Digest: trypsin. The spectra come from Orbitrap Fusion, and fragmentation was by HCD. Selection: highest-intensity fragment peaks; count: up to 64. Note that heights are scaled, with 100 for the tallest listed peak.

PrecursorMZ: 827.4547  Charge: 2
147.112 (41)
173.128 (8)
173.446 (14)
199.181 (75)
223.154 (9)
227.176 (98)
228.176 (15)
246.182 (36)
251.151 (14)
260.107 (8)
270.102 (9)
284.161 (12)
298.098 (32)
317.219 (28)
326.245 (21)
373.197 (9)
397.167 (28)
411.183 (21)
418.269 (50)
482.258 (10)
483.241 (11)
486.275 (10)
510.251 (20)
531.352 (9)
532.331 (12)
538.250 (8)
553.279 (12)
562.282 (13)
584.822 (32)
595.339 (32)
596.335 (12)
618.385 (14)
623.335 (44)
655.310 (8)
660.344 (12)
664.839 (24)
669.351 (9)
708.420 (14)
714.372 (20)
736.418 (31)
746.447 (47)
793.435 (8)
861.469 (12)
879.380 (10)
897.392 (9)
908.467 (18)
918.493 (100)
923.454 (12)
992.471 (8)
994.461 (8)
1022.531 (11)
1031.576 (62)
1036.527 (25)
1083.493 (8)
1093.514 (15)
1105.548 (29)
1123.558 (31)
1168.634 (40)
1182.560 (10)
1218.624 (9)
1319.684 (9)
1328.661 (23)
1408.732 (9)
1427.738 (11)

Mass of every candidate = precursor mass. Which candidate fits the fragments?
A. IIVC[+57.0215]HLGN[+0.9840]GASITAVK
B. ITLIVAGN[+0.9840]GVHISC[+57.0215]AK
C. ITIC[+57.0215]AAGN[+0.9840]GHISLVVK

IIVC[+57.0215]HLGN[+0.9840]GASITAVK, choice A. Matches (b and y ions) = 28 for A, 2 for B and 3 for C.

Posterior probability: 99%
Annotation: 147.112: y1 | 199.181: a2 | 223.154: internal HL-CO | 227.176: b2 | 228.176: b2 isotope | 246.182: y2 | 251.151: internal HL | 260.107: internal VC[+57.0215] | 270.102: internal C[+57.0215]H-CO | 298.098: internal C[+57.0215]H | 317.219: y3 | 326.245: b3 | 397.167: internal VC[+57.0215]H | 411.183: internal C[+57.0215]HL | 418.269: y4 | 486.275: b4 | 510.251: b10-NH3^2 | 531.352: y5 | 553.279: b11-H2O^2 | 562.282: b11^2 | 584.822: y12^2 | 595.339: a5 | 618.385: y6 | 623.335: b5 | 660.344: b13-H2O^2 | 664.839: y13^2 | 669.351: b13^2 | 708.420: a6 | 714.372: y14^2 | 736.418: b6 | 746.447: y8 | 793.435: b7 | 861.469: y9 | 908.467: b8 | 918.493: y10 | 1031.576: y11 | 1036.527: b10 | 1105.548: b11-H2O | 1123.558: b11 | 1168.634: y12 | 1218.624: b12-H2O | 1319.684: b13-H2O | 1328.661: y13 | 1408.732: b14 | 1427.738: y14